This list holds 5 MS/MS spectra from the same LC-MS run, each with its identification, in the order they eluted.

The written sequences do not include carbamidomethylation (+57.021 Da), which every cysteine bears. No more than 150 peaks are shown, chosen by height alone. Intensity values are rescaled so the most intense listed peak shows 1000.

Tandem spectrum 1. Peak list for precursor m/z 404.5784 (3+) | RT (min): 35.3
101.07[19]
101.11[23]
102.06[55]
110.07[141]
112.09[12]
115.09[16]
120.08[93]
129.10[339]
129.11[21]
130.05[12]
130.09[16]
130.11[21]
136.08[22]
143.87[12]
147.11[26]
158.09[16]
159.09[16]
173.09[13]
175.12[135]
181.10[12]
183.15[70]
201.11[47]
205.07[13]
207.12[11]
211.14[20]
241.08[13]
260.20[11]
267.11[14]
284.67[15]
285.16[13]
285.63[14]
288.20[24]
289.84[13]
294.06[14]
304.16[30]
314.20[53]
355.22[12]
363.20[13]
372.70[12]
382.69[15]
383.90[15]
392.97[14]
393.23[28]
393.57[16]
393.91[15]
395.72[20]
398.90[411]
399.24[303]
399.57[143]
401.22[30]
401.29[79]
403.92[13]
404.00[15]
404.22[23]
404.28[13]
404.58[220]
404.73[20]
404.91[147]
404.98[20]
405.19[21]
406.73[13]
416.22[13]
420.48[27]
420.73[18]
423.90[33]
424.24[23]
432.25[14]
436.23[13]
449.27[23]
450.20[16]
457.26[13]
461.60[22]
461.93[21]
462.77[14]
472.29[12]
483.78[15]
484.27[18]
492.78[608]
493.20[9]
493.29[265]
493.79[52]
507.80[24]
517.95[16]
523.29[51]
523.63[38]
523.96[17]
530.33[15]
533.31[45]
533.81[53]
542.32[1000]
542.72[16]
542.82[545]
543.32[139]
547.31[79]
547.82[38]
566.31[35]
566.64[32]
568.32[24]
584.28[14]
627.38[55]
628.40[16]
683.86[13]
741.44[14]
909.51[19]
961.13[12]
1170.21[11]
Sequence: KVSRNPELIR [confident, 99%]
Mods: none; Precursor error: -1.0 ppm; Explained intensity: 67%; Precursor neutral mass: 1210.713 Da; Stretches of unproven order: none
Annotated peaks:
175.12: y1
288.20: y2
401.29: y3
530.33: y4
627.38: y5
314.20: y5++
741.44: y6
449.27: y7++
492.78: y8++
542.32: y9++
462.77: b8++
158.09: y1-NH3
483.78: y8-H2O++
484.27: y8-NH3++
533.31: y9-H2O++
533.81: y9-NH3++
211.14: b2-NH3
568.32: b5-NH3
284.67: b5-NH3++
101.11: a1
398.90: p-NH3+++
404.58: p+++
457.26: int. VSRN
102.06: immonium E
112.09: immonium R-NH3
129.11: immonium R
399.24: p-NH3+++ M+1
404.91: p+++ M+1
493.29: y8++ M+1
493.79: y8++ M+2
542.82: y9++ M+1
543.32: y9++ M+2

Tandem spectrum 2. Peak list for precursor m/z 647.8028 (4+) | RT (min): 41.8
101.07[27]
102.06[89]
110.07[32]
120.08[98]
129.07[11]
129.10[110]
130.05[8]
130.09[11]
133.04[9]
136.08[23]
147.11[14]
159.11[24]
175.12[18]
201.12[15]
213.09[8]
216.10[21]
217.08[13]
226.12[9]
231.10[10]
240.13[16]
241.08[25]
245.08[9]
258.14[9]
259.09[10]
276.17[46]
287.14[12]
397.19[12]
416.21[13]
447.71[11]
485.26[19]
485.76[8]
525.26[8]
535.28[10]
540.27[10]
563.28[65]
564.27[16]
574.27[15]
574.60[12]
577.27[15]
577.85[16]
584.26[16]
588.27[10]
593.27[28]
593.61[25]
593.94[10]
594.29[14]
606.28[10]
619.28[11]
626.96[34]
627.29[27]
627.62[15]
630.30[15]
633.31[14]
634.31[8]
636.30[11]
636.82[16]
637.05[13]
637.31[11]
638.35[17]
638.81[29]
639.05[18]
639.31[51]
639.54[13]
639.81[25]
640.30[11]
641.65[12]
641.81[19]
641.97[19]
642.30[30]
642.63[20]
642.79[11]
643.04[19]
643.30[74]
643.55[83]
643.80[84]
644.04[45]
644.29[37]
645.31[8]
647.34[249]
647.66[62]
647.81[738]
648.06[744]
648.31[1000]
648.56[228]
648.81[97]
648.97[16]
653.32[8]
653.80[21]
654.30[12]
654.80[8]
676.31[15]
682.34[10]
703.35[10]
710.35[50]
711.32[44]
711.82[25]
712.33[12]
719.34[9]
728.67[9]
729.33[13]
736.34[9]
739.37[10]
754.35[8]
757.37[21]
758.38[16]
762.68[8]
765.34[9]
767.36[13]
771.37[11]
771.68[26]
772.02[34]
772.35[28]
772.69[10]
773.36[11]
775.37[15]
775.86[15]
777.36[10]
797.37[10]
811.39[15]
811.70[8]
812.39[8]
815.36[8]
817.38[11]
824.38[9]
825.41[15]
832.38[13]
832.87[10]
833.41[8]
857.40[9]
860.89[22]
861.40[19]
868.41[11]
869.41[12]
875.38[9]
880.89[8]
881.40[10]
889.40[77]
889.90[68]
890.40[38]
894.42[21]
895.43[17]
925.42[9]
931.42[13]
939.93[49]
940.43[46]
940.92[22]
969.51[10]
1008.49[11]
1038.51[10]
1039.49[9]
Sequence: RAMGFFTGGNKDQTREEEEETR [confident, 99%]
Mods: none; Precursor error: +3.8 ppm; Explained intensity: 28%; Precursor neutral mass: 2587.182 Da; Stretches of unproven order: R1-G4, Q13-E19
Annotated peaks:
175.12: y1
276.17: y2
653.80: y10++
711.32: y11++
775.37: y12++
832.38: y13++
860.89: y14++
574.27: y14+++
889.40: y15++
593.27: y15+++
939.93: y16++
626.96: y16+++
416.21: b4
563.28: b5
710.35: b6
811.39: b7
868.41: b8
925.42: b9
1039.49: b10
641.81: b12++
728.67: b19+++
771.68: b20+++
880.89: y15-NH3++
931.42: y16-NH3++
397.19: b7-H2O++
825.41: b15-H2O++
535.28: a5
643.30: p-H2O++++
643.55: p-NH3++++
213.09: int. ET-H2O
216.10: int. TGG
231.10: int. ET
241.08: int. EE-H2O
259.09: int. EE
101.07: immonium Q
102.06: immonium E
120.08: immonium F
564.27: b5 M+1
574.60: y14+++ M+1
593.61: y15+++ M+1
593.94: y15+++ M+2
627.29: y16+++ M+1
627.62: y16+++ M+2
643.80: p-NH3++++ M+1
644.04: p-NH3++++ M+2
644.29: p-NH3++++ M+3
654.30: y10++ M+1
654.80: y10++ M+2
711.82: y11++ M+1
772.02: b20+++ M+1
772.35: b20+++ M+2
775.86: y12++ M+1
812.39: b7 M+1
832.87: y13++ M+1
861.40: y14++ M+1
881.40: y15-NH3++ M+1
889.90: y15++ M+1
890.40: y15++ M+2
940.43: y16++ M+1
940.92: y16++ M+2

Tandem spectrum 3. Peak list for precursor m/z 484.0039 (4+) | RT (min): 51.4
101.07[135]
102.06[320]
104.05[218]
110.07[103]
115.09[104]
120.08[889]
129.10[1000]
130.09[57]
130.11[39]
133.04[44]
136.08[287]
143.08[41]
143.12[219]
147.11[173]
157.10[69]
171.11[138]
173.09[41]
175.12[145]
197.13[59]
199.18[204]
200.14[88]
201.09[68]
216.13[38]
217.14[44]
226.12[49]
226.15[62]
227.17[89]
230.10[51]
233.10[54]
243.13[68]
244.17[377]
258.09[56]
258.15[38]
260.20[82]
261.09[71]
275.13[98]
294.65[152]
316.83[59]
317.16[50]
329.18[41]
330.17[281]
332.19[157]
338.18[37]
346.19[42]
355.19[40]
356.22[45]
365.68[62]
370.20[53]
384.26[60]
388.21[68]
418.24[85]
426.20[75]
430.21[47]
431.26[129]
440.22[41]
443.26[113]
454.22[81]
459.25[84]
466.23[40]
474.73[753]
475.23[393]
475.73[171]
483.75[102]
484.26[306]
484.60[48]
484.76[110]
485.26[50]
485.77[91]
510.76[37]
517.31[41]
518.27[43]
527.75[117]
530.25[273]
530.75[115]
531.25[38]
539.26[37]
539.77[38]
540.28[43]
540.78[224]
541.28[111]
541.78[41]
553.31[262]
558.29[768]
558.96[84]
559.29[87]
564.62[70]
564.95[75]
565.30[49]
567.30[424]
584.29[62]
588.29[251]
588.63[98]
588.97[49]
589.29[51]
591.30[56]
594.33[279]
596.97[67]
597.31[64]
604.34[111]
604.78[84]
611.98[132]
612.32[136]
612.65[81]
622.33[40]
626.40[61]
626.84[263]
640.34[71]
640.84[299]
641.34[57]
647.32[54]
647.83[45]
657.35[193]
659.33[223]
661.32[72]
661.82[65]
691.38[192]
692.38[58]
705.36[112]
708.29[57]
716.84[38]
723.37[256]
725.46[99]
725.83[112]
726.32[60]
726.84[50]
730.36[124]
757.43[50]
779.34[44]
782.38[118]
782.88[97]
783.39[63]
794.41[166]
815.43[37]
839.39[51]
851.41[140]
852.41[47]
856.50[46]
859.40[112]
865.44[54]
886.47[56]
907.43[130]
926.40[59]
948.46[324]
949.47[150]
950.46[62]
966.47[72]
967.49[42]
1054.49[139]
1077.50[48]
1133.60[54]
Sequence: VAAKLELMEPCSSVKDR [confident, 99%]
Mods: only the fixed ones; Precursor error: +2.9 ppm; Explained intensity: 31%; Precursor neutral mass: 1931.986 Da; Stretches of unproven order: K15-D16
Annotated peaks:
175.12: y1
418.24: y3
517.31: y4
604.34: y5
691.38: y6
346.19: y6++
851.41: y7
426.20: y7++
948.46: y8
474.73: y8++
316.83: y8+++
1077.50: y9
539.26: y9++
604.78: y10++
661.32: y11++
725.83: y12++
782.38: y13++
564.62: y14+++
588.29: y15+++
611.98: y16+++
171.11: b2
725.46: b7
856.50: b8
530.25: y9-H2O++
716.84: y12-H2O++
143.12: a2
356.22: int. LEL
384.26: int. AAKL
102.06: immonium E
104.05: immonium M
133.04: immonium C(cam)
317.16: y8+++ M+1
475.23: y8++ M+1
475.73: y8++ M+2
530.75: y9-H2O++ M+1
531.25: y9-H2O++ M+2
564.95: y14+++ M+1
661.82: y11++ M+1
692.38: y6 M+1
782.88: y13++ M+1
783.39: y13++ M+2
852.41: y7 M+1
949.47: y8 M+1
950.46: y8 M+2
Likely also present: HHLAEAAEYVGQK [z=3] - y1 147.11, b2 275.13, y3 332.19, b3 388.21, y4 431.26, b4 459.25, y5 594.33, b6 659.33, y6 723.37, b7 730.36, y7 794.41, b8 859.40, y8 865.44

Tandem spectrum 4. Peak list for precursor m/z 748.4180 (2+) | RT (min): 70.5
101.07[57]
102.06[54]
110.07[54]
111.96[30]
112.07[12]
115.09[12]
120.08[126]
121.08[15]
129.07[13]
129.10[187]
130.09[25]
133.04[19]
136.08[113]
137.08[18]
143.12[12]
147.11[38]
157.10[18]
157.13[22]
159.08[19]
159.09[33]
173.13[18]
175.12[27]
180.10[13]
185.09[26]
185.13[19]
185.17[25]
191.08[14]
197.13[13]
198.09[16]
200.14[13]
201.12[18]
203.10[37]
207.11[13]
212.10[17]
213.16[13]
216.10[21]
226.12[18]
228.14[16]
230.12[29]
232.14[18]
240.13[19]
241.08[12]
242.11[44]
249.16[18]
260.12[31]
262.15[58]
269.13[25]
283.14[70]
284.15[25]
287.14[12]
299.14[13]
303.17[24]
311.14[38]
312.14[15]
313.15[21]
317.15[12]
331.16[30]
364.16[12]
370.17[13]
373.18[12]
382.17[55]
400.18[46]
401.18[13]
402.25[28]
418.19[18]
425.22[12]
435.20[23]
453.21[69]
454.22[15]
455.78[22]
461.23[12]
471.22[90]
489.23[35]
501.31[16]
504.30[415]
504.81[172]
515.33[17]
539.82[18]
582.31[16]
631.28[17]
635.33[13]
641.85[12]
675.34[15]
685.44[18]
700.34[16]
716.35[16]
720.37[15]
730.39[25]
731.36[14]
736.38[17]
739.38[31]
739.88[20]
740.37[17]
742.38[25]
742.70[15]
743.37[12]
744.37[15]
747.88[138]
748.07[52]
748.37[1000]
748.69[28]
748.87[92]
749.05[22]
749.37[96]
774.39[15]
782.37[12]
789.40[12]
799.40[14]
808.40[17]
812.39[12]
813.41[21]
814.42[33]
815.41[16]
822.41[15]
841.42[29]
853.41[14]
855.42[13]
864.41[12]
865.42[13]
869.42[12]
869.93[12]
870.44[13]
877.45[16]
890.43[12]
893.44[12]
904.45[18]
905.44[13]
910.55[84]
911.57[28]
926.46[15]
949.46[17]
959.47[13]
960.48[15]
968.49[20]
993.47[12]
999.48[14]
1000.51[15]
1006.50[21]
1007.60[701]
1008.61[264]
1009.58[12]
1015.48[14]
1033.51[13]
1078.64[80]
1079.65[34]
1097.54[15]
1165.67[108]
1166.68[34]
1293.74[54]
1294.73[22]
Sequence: TTGASAPPQGLLGLGR [confident, 99%]
Mods: none; Precursor error: +4.0 ppm; Explained intensity: 42%; Precursor neutral mass: 1494.821 Da; Stretches of unproven order: P8-Q9, G10-L11, G13-L14
Annotated peaks:
175.12: y1
232.14: y2
402.25: y4
515.33: y5
685.44: y7
910.55: y9
455.78: y9++
1007.60: y10
504.30: y10++
1078.64: y11
539.82: y11++
1165.67: y12
1293.74: y14
203.10: b2
260.12: b3
331.16: b4
418.19: b5
489.23: b6
185.09: b2-H2O
242.11: b3-H2O
313.15: b4-H2O
400.18: b5-H2O
471.22: b6-H2O
303.17: a4
461.23: a6
129.07: int. GA
159.08: int. TG
198.09: int. GAS-H2O
212.10: int. TGA-H2O
216.10: int. GAS
226.12: int. PQ
228.14: int. GLG
230.12: int. TGA
287.14: int. GASA
317.15: int. TGAS
101.07: immonium Q
401.18: b5-H2O M+1
504.81: y10++ M+1
1008.61: y10 M+1
1079.65: y11 M+1
1166.68: y12 M+1
1294.73: y14 M+1

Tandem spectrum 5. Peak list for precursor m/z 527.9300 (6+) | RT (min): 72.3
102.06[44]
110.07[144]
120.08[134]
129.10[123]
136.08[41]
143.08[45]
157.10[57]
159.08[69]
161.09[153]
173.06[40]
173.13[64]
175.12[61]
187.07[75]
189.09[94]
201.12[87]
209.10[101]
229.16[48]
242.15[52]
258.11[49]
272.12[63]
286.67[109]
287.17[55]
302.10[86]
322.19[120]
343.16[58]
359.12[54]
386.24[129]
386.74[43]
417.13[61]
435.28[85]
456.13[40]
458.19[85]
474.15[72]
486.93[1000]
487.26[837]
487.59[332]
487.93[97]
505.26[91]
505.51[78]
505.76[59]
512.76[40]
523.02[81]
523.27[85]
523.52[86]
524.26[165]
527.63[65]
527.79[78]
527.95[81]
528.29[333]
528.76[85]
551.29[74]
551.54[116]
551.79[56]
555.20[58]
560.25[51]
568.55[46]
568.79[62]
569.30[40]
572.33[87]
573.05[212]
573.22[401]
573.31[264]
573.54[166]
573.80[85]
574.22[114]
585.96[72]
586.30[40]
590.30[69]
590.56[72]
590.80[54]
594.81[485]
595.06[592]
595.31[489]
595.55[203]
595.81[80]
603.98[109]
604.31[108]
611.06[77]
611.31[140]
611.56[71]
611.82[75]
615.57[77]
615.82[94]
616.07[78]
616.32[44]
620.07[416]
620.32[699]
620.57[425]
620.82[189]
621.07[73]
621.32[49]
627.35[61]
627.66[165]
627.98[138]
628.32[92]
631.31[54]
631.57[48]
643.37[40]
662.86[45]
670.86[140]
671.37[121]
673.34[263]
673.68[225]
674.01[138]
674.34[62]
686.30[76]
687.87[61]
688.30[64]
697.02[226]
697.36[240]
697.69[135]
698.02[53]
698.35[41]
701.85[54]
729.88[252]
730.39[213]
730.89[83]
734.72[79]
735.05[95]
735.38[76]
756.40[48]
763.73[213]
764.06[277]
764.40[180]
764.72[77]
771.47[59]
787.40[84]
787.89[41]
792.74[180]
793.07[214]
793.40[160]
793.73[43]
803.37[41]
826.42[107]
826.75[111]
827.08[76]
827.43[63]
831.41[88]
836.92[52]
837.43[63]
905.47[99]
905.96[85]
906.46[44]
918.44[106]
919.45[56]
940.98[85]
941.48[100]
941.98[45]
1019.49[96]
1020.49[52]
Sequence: VGDADDITSSLAHAHVDWRETDKAHIFR [confident, 99%]
Mods: none; Precursor error: +2.7 ppm; Explained intensity: 49%; Precursor neutral mass: 3161.536 Da; Stretches of unproven order: V1-G2, W18-D22
Annotated peaks:
175.12: y1
322.19: y2
435.28: y3
572.33: y4
286.67: y4++
643.37: y5
771.47: y6
386.24: y6++
729.88: y11++
486.93: y11+++
787.40: y12++
836.92: y13++
905.47: y14++
603.98: y14+++
940.98: y15++
627.66: y15+++
673.34: y16+++
697.02: y17+++
734.72: y18+++
763.73: y19+++
792.74: y20+++
826.42: y21+++
157.10: b2
272.12: b3
343.16: b4
458.19: b5
573.22: b6
686.30: b7
555.20: b6-H2O
129.10: a2
302.10: int. DAD
359.12: int. GDAD
417.13: int. DADD
102.06: immonium E
110.07: immonium H
120.08: immonium F
287.17: y4++ M+1
386.74: y6++ M+1
487.26: y11+++ M+1
487.59: y11+++ M+2
487.93: y11+++ M+3
604.31: y14+++ M+1
627.98: y15+++ M+1
628.32: y15+++ M+2
673.68: y16+++ M+1
674.01: y16+++ M+2
674.34: y16+++ M+3
697.36: y17+++ M+1
697.69: y17+++ M+2
698.02: y17+++ M+3
730.39: y11++ M+1
730.89: y11++ M+2
735.05: y18+++ M+1
735.38: y18+++ M+2
764.06: y19+++ M+1
764.40: y19+++ M+2
787.89: y12++ M+1
793.07: y20+++ M+1
793.40: y20+++ M+2
793.73: y20+++ M+3
826.75: y21+++ M+1
827.08: y21+++ M+2
827.43: y21+++ M+3
941.48: y15++ M+1
941.98: y15++ M+2

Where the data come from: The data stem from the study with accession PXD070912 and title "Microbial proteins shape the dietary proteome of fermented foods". Recorded for this sample: material: tempeh; extract: SDS lysate, S-Trap tryptic peptides. The digest was prepared with trypsin. Fragmentation: HCD; instrument: Orbitrap Exploris 480.